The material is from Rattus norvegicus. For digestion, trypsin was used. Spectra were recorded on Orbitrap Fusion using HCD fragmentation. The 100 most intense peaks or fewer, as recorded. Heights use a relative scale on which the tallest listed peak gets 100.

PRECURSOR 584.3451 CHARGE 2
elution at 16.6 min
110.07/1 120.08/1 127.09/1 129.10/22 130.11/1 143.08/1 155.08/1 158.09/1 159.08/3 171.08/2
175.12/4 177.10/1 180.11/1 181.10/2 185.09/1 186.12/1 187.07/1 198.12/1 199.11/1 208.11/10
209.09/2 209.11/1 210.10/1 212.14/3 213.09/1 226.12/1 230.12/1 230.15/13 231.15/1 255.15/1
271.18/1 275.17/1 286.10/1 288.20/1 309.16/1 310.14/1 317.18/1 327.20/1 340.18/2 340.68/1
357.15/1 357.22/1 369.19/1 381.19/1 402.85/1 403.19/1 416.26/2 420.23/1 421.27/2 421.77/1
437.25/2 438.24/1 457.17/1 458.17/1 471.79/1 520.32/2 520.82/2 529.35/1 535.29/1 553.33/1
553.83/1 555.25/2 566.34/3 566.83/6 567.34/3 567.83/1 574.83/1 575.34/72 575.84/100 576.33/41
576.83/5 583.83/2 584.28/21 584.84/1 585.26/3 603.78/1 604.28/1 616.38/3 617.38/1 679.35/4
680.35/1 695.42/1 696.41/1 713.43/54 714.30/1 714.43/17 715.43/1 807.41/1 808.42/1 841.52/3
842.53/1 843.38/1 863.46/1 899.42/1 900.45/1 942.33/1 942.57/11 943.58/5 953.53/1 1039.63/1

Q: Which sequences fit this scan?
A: QPTKPSLQLR [high]

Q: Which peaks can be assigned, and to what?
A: y1 = 175.12 | y2 = 288.20 | y3 = 416.26 | y4 = 529.35 | y5 = 616.38 | y6 = 713.43 | y6 2+ = 357.22 | y7 = 841.52 | y7 2+ = 421.27 | y8 = 942.57 | y8 2+ = 471.79 | y9 = 1039.63 | y9 2+ = 520.32 | b2 = 226.12 | y1-NH3 = 158.09 | y2-NH3 = 271.18 | y6-H2O = 695.42 | y6-NH3 = 696.41 | b2-H2O = 208.11 | b2-NH3 = 209.09 | b3-H2O = 309.16 | b3-NH3 = 310.14 | b4-H2O = 437.25 | b4-NH3 = 438.24 | b5-NH3 = 535.29 | b8-NH3 = 863.46 | a2 = 198.12 | precursor-H2O 2+ = 575.34 | precursor-NH3 2+ = 575.84 | PT-H2O internal = 181.10 | PS internal = 185.09 | PT internal = 199.11 | TK-H2O internal = 212.14 | TK internal = 230.15 | PTK internal = 327.20 | b2-H2O M+1 = 209.11 | TK internal M+1 = 231.15 | y9 2+ M+1 = 520.82 | precursor-NH3 2+ M+1 = 576.33 | precursor-NH3 2+ M+2 = 576.83 | y5 M+1 = 617.38 | y6 M+1 = 714.43 | y6 M+2 = 715.43 | y7 M+1 = 842.53 | y8 M+1 = 943.58

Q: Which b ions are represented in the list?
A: b2.

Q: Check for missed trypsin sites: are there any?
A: Zero.

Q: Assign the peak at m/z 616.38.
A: m/z 616.38 is y5: the last 5 residues (SLQLR), charge 1+.

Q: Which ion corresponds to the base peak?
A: Ion precursor-NH3 2+ is the peak at m/z 575.84: the whole peptide after loss of ammonia.